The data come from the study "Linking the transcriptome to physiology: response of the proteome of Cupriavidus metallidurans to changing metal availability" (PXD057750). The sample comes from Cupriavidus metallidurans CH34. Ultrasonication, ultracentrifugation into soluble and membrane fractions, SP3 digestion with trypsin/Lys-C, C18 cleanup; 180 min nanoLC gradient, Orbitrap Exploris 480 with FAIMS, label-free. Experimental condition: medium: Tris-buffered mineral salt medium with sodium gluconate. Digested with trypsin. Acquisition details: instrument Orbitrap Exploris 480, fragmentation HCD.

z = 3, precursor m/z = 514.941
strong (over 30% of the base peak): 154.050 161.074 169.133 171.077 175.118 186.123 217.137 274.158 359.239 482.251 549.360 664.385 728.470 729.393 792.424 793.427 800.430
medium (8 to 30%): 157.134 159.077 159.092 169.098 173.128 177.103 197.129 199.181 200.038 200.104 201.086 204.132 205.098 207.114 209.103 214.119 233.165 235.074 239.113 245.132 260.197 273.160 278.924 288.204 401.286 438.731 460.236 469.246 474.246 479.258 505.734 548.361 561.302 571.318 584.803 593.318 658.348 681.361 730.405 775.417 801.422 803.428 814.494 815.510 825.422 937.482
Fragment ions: 175.118 (y1), 217.137 (a2), 245.132 (b2), 288.204 (y2), 359.239 (y3), 460.236 (y9-H2O 2+), 469.246 (y9 2+), 571.318 (y5), 658.348 (y6), 729.393 (y7), 800.430 (y8), 937.482 (y9)
Sequences that fit: {"LMLFTHAASPDALR": 0.99}
Mods: none | Calculated mass: 1541.8024 Da | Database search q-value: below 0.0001 | Neutral mass: 1541.801 Da